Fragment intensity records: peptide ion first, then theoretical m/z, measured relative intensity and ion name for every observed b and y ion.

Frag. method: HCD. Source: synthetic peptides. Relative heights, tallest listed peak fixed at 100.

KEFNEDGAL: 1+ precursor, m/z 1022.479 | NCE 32
1. 258.1448=18 = b2
2. 405.2133=45 = b3
3. 519.2562=18 = b4
4. 648.2988=64 = b5
5. 763.3257=100 = b6
6. 765.3414=15 = y7
7. 820.3472=19 = b7
8. 891.3843=78 = b8

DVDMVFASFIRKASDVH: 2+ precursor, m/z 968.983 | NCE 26
1. 156.0768=100 = y1
2. 255.1452=21 = y2
3. 330.1296=16 = b3
4. 457.2041=5 = y4
5. 461.1701=11 = b4
6. 560.2385=11 = b5
7. 689.3673=5 = y12²⁺
8. 804.4218=16 = y14²⁺
9. 841.9140=11 = b15²⁺
10. 891.4482=11 = b16²⁺
11. 911.4694=11 = y16²⁺
12. 1159.6218=11 = y10
13. 1230.6589=11 = y11
14. 1377.7274=11 = y12
15. 1682.8207=5 = b15
16. 1781.8890=5 = b16

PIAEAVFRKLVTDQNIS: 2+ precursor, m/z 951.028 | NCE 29
1. 211.1441=19 = b2
2. 219.1339=4 = y2
3. 282.1812=19 = b3
4. 411.2238=19 = b4
5. 461.2354=15 = y4
6. 482.2609=19 = b5
7. 563.3426=4 = b10²⁺
8. 581.3293=15 = b6
9. 612.8768=4 = b11²⁺
10. 663.4006=7 = b12²⁺
11. 677.3101=7 = y6
12. 720.9141=26 = b13²⁺
13. 728.3978=7 = b7
14. 745.9199=4 = y13²⁺
15. 784.9434=22 = b14²⁺
16. 810.4412=4 = y14²⁺
17. 841.9648=100 = b15²⁺
18. 845.9598=19 = y15²⁺
19. 884.4988=67 = b8
20. 898.5069=85 = b16²⁺
21. 902.5018=4 = y16²⁺
22. 1012.5938=15 = b9
23. 1017.5575=4 = y9
24. 1125.6779=26 = b10
25. 1173.6586=7 = y10
26. 1224.7463=41 = b11
27. 1320.7271=11 = y11
28. 1325.7939=7 = b12
29. 1419.7954=7 = y12
30. 1440.8209=22 = b13
31. 1490.8325=7 = y13
32. 1619.8751=4 = y14
33. 1690.9122=7 = y15

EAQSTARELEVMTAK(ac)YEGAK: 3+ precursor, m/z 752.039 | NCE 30
1. 147.1128=27 = y1
2. 201.0870=6 = b2
3. 218.1499=4 = y2
4. 275.1714=26 = y3
5. 329.1456=4 = b3
6. 404.2140=20 = y4
7. 404.7136=4 = y7²⁺
8. 437.2067=4 = b8²⁺
9. 455.2375=7 = y8²⁺
10. 520.7577=6 = y9²⁺
11. 558.2700=30 = b10²⁺
12. 567.2773=46 = y5
13. 607.8042=8 = b11²⁺
14. 673.3245=7 = b12²⁺
15. 737.3828=52 = y6
16. 755.8765=5 = y13²⁺
17. 808.4199=63 = y7
18. 869.4456=18 = y15²⁺
19. 873.4061=7 = b8
20. 909.4677=100 = y8
21. 919.9695=5 = y16²⁺
22. 963.4855=57 = y17²⁺
23. 986.4902=18 = b9
24. 1027.5148=21 = y18²⁺
25. 1040.5081=68 = y9
26. 1115.5327=66 = b10
27. 1139.5765=16 = y10
28. 1214.6012=31 = b11
29. 1268.6191=17 = y11
30. 1345.6416=8 = b12

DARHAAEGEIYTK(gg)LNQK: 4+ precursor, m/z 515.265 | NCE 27
1. 147.1128=8 = y1
2. 240.6193=2 = b4²⁺
3. 275.1714=5 = y2
4. 276.1379=9 = b5²⁺
5. 311.6564=8 = b6²⁺
6. 343.1725=2 = b3
7. 372.7218=7 = y5²⁺
8. 376.1777=8 = b7²⁺
9. 389.2143=21 = y3
10. 404.6884=9 = b8²⁺
11. 405.1914=4 = b11³⁺
12. 423.2456=16 = y6²⁺
13. 438.8740=3 = b12³⁺
14. 469.2097=100 = b9²⁺
15. 480.2314=7 = b4
16. 502.2984=33 = y4
17. 504.7773=6 = y7²⁺
18. 519.5866=3 = b13³⁺
19. 525.7518=76 = b10²⁺
20. 551.2685=4 = b5
21. 557.2812=2 = b14³⁺
22. 607.2834=18 = b11²⁺
23. 622.3056=4 = b6
24. 648.3413=16 = y16³⁺
25. 657.8073=14 = b12²⁺
26. 744.4363=24 = y5
27. 751.3482=3 = b7
28. 778.8762=3 = b13²⁺
29. 845.4839=28 = y6
30. 937.4122=24 = b9
31. 1008.5472=7 = y7
32. 1050.4963=10 = b10

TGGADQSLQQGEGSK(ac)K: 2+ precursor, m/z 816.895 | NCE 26
1. 147.1128=18 = y1
2. 159.0764=6 = b2
3. 216.0979=28 = b3
4. 287.1350=21 = b4
5. 317.2183=20 = y2
6. 402.1619=47 = b5
7. 404.2504=16 = y3
8. 461.2718=60 = y4
9. 530.2205=23 = b6
10. 590.3144=15 = y5
11. 616.3175=7 = y11²⁺
12. 617.2526=16 = b7
13. 647.3359=100 = y6
14. 673.8309=9 = y12²⁺
15. 709.3495=6 = y13²⁺
16. 730.3366=19 = b8
17. 737.8602=17 = y14²⁺
18. 766.3710=11 = y15²⁺
19. 775.3945=66 = y7
20. 858.3952=21 = b9
21. 903.4531=82 = y8
22. 986.4537=17 = b10
23. 1016.5371=54 = y9
24. 1043.4752=4 = b11
25. 1103.5691=92 = y10
26. 1172.5178=11 = b12
27. 1229.5393=3 = b13
28. 1231.6277=32 = y11
29. 1316.5713=3 = b14
30. 1346.6547=30 = y12
31. 1417.6918=2 = y13
32. 1474.7133=2 = y14
33. 1486.6769=4 = b15

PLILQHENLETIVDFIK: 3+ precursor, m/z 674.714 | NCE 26
1. 147.1128=24 = y1
2. 211.1441=100 = b2
3. 260.1969=23 = y2
4. 324.2282=28 = b3
5. 351.7185=10 = b6²⁺
6. 407.2653=25 = y3
7. 416.2398=22 = b7²⁺
8. 437.3122=5 = b4
9. 473.2613=54 = b8²⁺
10. 522.2922=25 = y4
11. 529.8033=22 = b9²⁺
12. 594.3246=31 = b10²⁺
13. 596.3346=6 = y10²⁺
14. 621.3607=50 = y5
15. 644.8484=25 = b11²⁺
16. 702.4297=13 = b6
17. 729.3854=36 = y12²⁺
18. 734.4447=25 = y6
19. 793.4147=14 = y13²⁺
20. 831.4723=11 = b7
21. 835.4924=70 = y7
22. 849.9567=38 = y14²⁺
23. 906.4987=80 = y15²⁺
24. 945.5153=16 = b8
25. 963.0408=39 = y16²⁺
26. 964.5350=44 = y8
27. 1058.5994=11 = b9
28. 1077.6190=20 = y9
29. 1187.6418=9 = b10
30. 1191.6620=38 = y10
31. 1320.7046=20 = y11
32. 1457.7634=10 = y12

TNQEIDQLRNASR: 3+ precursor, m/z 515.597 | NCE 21
1. 216.0979=26 = b2
2. 302.1697=2 = y5²⁺
3. 344.1565=7 = b3
4. 358.7117=3 = y6²⁺
5. 422.7410=7 = y7²⁺
6. 447.2310=1 = y4
7. 473.1991=5 = b4
8. 480.2545=27 = y8²⁺
9. 536.7965=43 = y9²⁺
10. 586.2831=1 = b5
11. 601.3178=50 = y10²⁺
12. 665.3471=100 = y11²⁺
13. 722.3686=7 = y12²⁺